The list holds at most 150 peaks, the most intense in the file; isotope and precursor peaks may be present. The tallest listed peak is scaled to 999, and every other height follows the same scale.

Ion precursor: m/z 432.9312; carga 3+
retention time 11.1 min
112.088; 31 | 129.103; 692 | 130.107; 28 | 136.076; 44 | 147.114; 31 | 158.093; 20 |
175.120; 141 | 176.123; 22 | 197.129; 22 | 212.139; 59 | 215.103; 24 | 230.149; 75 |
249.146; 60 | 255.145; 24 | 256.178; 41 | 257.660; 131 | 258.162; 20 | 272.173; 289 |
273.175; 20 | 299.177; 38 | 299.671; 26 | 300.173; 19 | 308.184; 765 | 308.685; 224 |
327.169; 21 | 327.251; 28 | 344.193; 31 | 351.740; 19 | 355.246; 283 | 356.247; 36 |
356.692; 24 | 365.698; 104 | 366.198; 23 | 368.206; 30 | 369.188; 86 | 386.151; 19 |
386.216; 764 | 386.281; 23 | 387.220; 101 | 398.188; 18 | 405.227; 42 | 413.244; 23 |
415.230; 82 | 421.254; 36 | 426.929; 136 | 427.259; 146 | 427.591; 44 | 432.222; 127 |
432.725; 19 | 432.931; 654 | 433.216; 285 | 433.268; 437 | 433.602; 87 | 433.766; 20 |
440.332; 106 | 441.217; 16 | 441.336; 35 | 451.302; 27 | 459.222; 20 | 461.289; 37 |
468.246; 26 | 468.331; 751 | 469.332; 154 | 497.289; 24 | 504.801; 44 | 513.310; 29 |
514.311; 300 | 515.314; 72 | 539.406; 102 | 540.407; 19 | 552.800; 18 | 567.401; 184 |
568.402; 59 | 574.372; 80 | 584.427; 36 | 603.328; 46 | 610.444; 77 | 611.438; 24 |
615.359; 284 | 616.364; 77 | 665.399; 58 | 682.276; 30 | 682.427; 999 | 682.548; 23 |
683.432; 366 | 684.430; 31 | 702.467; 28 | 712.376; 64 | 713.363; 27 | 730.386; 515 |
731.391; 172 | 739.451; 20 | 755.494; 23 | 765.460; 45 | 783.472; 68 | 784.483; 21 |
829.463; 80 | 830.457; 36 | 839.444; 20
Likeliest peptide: RVVLVDTKNPR (99%)
Mods: none
Elemental formula: C56H101N19O16
Calculated monoisotopic mass: 1295.7674 Da
Matched intensity: 82%
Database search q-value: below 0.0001
Protein match: tRNA nucleotidyltransferase (CCA-adding enzyme) (SAMN02745219_01993, A0A1M6HEQ0)
Protein positions: 66-76
Measured neutral mass: 1295.772 Da
Peaks accounted for:
ion	m/z
R-NH3 immonium	112.088
y1-NH3	158.093
y1	175.120
y1 13C	176.123
int TK-H2O	212.139
int VD	215.103
int TK	230.149
y4-NH3 2+	249.146
y2-NH3	255.145
b2	256.178
y4 2+	257.660
y4 2+ 13C	258.162
y2	272.173
y2 13C	273.175
y5-H2O 2+	299.177
y5-NH3 2+	299.671
y5-NH3 2+ 13C	300.173
y5 2+	308.184
y5 2+ 13C	308.685
a3	327.251
int TKN	344.193
b3	355.246
b3 13C	356.247
y6-H2O 2+	356.692
y6 2+	365.698
y6 2+ 13C	366.198
y3-H2O	368.206
y3-NH3	369.188
y3	386.216
y3 13C	387.220
y7 2+	415.230
prec-H2O 3+	426.929
prec-NH3 3+	427.259
prec-NH3 3+ 13C	427.591
prec 3+	432.931
prec 3+ 13C	433.268
prec 3+ 13C2	433.602
b4-NH3	451.302
int DTKN	459.222
b4	468.331
b4 13C	469.332
y4-NH3	497.289
b9-NH3 2+	504.801
b9 2+	513.310
y4	514.311
y4 13C	515.314
a5	539.406
a5 13C	540.407
b5	567.401
b5 13C	568.402
y5	615.359
y5 13C	616.364
b6-NH3	665.399
b6	682.427
b6 13C	683.432
b6 13C2	684.430
y6-H2O	712.376
y6-NH3	713.363
y6	730.386
y6 13C	731.391
b7-H2O	765.460
b7	783.472
b7 13C	784.483
y7	829.463

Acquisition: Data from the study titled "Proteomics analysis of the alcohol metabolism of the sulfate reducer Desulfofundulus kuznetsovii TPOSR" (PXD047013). Sample source (organism): Desulfofundulus sp. TPOSR. Sample conditions: strain: TPOSR (DSM 110707); genome: GCF_011393055.1; material: cells; treatment: lactate (20 mM) as electron donor; time: mid-exponential phase. Digestion enzyme: trypsin. The instrument in this experiment was Orbitrap Exploris 480; ions were fragmented by HCD.